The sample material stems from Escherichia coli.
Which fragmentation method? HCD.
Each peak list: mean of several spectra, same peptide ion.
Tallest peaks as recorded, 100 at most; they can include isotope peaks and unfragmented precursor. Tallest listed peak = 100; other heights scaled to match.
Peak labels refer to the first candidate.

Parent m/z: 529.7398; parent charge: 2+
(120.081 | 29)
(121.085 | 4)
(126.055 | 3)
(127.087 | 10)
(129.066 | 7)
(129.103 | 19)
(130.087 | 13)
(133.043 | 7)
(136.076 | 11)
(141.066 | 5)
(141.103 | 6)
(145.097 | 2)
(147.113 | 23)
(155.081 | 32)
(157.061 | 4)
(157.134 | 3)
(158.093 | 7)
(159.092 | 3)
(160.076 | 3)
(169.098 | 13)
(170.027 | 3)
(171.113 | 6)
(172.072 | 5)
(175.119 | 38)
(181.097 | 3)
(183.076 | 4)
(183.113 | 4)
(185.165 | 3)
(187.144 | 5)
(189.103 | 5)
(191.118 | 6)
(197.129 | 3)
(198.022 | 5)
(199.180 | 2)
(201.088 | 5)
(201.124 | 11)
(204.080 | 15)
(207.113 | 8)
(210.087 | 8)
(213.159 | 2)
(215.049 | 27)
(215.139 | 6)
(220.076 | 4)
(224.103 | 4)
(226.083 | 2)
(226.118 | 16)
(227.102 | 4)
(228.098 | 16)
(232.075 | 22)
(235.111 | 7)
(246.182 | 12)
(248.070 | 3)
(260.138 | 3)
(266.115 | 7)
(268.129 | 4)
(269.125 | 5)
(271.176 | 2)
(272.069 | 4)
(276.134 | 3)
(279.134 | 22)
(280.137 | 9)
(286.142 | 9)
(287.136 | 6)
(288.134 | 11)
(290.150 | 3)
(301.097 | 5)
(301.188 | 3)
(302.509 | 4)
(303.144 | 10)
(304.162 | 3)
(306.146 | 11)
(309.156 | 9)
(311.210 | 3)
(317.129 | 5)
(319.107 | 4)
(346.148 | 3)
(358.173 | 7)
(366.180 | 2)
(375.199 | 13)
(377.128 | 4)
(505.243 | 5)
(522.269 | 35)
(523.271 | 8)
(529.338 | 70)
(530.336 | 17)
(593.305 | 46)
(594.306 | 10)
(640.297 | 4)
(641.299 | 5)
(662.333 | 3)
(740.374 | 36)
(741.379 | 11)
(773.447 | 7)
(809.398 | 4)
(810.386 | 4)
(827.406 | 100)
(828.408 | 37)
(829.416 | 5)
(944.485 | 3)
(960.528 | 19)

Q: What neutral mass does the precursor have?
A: Mass (neutral) 1057.465 Da, computed as (m/z − 1.00728) × 2.

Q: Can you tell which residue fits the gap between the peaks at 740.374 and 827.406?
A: It works out to 87.032, which fits serine (S) (residue mass 87.032).

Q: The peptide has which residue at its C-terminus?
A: Arginine [R].

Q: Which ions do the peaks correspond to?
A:
y1	175.12
y2	304.16
y3	375.20
y4	522.27
y5	593.31
y6	740.37
y7	827.41
b2	232.08
b3	319.11
y1-NH3	158.09
y2-NH3	287.14
y3-NH3	358.17
y4-NH3	505.24
y7-H2O	809.40
y7-NH3	810.39
b3-H2O	301.10
a2	204.08
internal AE-H2O	183.08
internal AE	201.09
internal SF-CO	207.11
internal C[Carbamidomethyl]S-CO	220.08
internal SF	235.11
internal C[Carbamidomethyl]S	248.07
internal SFA-H2O	288.13
internal AFA	290.15
internal SFA	306.15
internal FAF	366.18
imm F	120.08
imm C(cam)	133.04
imm F isotope	121.09
y4 isotope	523.27
y5 isotope	594.31
y6 isotope	741.38
y7 isotope	828.41
y7 2nd isotope	829.42

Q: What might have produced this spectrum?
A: AC[Carbamidomethyl]SFAFAER (confidence 0.99)

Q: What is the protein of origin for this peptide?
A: Ribonucleoside-diphosphate reductase 1 subunit beta (nrdB, P69924), residues 214 to 222.